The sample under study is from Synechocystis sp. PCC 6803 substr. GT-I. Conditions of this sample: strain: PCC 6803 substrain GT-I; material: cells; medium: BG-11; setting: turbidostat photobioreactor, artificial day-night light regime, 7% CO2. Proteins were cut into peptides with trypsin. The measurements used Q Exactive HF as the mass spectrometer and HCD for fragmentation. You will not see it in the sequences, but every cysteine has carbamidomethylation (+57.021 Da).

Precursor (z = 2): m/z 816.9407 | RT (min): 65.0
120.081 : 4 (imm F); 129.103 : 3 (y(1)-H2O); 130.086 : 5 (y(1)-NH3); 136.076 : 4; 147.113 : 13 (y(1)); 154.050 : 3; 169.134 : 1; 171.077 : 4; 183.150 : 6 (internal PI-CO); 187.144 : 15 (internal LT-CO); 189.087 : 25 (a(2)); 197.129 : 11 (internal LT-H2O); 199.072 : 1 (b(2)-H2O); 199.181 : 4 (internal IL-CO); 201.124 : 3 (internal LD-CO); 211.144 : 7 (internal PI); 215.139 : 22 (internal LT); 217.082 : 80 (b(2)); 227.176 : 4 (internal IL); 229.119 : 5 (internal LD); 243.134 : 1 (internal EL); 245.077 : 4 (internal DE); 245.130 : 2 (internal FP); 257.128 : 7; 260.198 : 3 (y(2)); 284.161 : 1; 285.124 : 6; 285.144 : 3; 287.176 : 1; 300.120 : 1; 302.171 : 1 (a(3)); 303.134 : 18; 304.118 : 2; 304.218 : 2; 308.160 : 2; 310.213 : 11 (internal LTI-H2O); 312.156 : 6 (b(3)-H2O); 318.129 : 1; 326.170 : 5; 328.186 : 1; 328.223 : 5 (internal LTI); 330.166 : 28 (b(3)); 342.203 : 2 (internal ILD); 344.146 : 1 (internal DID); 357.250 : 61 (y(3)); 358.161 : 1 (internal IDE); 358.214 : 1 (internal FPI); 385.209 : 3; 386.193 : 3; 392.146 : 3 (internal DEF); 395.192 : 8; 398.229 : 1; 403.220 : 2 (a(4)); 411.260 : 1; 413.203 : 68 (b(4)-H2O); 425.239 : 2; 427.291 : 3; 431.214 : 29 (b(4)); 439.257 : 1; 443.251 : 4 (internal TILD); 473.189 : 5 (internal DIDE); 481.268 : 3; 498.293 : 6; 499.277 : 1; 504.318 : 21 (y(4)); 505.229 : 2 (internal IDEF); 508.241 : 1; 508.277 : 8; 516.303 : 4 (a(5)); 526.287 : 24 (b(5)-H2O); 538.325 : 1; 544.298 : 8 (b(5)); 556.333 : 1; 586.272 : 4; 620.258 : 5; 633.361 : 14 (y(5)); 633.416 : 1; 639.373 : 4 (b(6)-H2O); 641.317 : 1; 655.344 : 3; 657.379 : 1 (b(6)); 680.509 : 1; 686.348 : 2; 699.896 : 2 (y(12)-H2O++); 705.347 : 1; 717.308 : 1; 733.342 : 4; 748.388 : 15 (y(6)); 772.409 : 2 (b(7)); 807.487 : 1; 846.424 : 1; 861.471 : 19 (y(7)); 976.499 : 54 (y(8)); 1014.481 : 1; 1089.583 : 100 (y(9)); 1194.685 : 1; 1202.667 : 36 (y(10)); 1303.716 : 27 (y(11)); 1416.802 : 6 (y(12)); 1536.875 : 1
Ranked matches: {"SELTILDIDEFPIK": 0.99}
Modified residues: none | Formula: C75H121N15O25 | Calculated monoisotopic mass: 1631.8658 Da | Precursor error: +0.6 ppm | Bond coverage: 12 of 13 | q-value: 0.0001 | Protein: Rubisco operon transcriptional regulator (rbcR, P73862) | Protein positions: 253-266 | Taxon: Synechocystis sp. | Neutral mass: 1631.867 Da